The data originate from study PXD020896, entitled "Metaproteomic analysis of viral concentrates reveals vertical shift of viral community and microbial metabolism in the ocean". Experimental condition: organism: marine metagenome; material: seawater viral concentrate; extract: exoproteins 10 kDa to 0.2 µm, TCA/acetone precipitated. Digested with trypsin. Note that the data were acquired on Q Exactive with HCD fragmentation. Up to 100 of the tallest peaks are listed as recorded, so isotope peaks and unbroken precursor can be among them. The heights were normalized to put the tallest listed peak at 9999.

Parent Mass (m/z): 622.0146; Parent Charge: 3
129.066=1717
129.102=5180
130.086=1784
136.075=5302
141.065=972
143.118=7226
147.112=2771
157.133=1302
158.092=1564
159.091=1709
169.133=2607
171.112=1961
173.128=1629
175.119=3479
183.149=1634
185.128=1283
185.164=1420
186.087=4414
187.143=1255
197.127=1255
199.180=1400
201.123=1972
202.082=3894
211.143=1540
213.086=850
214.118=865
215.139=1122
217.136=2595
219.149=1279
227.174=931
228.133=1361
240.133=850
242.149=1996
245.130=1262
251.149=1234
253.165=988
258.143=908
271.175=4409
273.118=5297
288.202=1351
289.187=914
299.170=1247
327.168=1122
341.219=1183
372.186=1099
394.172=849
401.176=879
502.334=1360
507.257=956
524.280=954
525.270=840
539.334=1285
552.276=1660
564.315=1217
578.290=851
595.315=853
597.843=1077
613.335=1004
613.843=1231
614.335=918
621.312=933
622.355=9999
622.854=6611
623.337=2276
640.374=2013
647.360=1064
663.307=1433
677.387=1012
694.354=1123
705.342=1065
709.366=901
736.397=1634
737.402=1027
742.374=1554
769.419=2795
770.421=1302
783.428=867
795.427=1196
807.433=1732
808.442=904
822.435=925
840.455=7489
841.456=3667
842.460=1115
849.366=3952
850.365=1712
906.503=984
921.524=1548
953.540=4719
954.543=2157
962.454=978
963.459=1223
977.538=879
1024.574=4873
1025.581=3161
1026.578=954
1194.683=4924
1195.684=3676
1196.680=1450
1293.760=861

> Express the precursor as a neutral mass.
Applying (m/z − 1.00728) × 3 yields 1863.022 Da.

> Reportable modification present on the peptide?
No.

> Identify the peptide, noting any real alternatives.
GAGISNAVGLAIAETHLAAK
Estimated confidence: firm, 99%
Competing matches: -

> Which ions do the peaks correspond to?
129.066 [b2]; 129.102 [y1-18]; 130.086 [y1-17]; 147.112 [y1]; 158.092 [a3]; 186.087 [b3]; 201.123 [y2-17]; 228.133 [int AVG]; 240.133 [int GIS-18]; 242.149 [int AGI]; 258.143 [int GIS]; 271.175 [y3-18]; 273.118 [int SNA]; 289.187 [y3]; 299.170 [b4]; 341.219 [int AVGL]; 372.186 [int GISN]; 539.334 [y5]; 597.843 [y12^2]; 640.374 [y6]; 709.366 [b9-18]; 769.419 [y7]; 770.421 [y7 iso1]; 783.428 [y16^2]; 822.435 [b10-18]; 840.455 [b10]; 841.456 [b10 iso1]; 842.460 [b10 iso2]; 953.540 [y9]; 954.543 [y9 iso1]; 1024.574 [b12]; 1025.581 [b12 iso1]; 1026.578 [b12 iso2]; 1194.683 [y12]; 1195.684 [y12 iso1]; 1196.680 [y12 iso2]; 1293.760 [y13]

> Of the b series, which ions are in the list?
b2, b3, b4, b10 and b12.

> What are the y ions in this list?
y1, y3, y5, y6, y7, y9, y12, y13 and y16.

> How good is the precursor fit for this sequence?
Compared with the calculated m/z (622.0144), the error amounts to +0.3 ppm.

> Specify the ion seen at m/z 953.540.
The peak at m/z 953.540 belongs to y9, i.e. the last 9 residues (IAETHLAAK), charge 1+.